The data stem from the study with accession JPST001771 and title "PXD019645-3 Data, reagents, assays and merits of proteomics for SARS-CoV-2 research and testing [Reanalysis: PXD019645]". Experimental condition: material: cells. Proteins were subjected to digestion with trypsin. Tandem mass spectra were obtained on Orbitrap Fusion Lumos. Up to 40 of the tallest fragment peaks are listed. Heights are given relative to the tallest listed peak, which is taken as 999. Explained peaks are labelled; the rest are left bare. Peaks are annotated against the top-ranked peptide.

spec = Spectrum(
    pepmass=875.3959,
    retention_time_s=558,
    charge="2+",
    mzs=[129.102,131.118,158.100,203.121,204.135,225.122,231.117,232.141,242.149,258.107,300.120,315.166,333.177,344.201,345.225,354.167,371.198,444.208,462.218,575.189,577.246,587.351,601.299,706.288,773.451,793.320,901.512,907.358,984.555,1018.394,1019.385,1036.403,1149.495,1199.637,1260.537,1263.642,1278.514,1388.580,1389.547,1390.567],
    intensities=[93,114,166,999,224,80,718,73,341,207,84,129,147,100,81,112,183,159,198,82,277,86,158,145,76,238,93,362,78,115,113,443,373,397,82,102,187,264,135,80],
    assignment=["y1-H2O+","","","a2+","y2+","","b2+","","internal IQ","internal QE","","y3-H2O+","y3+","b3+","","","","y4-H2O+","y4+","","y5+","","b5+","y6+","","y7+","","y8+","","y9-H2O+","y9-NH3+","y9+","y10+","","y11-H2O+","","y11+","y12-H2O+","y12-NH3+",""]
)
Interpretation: MVIQEIENSEDEEGK (0.99)
Modifications: none
Calculated mass: 1748.7775 Da
Share of listed intensity explained: 77%
Bonds covered: 12 of 14
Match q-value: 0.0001
Precursor neutral mass: 1748.777 Da